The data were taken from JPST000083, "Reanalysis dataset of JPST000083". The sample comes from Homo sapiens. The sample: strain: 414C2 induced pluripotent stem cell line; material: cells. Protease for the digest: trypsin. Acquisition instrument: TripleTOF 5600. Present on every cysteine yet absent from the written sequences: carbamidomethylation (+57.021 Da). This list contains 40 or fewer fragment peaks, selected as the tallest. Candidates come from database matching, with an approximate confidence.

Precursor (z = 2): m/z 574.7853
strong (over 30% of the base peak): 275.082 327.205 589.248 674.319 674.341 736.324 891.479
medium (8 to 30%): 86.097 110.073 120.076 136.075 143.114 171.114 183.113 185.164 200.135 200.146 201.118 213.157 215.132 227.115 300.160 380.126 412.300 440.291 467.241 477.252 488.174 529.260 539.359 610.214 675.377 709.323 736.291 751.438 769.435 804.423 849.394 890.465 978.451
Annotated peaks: 380.126 [y3 +NCS], 610.214 [y5 +TE], 213.157 [b2 +LV], 327.205 [b3 +N], 440.291 [b4 +I], 539.359 [b5 +V], 769.435 [b7 +TE], 751.438 [b7-H2O], 185.164 [a2], 86.097 [L/I immonium]
Sequence: LVNIVTENCS, probability 99%
Mods: only the fixed ones
Chemical formula: C47H81N13O18S
Calculated monoisotopic mass: 1147.5543 Da
Mass error: +1.5 ppm
Protein match: Deubiquitinase OTUD6B (OTUD6B, Q8N6M0)
Protein's organism: Homo sapiens
Order taken from the database: L1-V2, T6-E7, N8-S10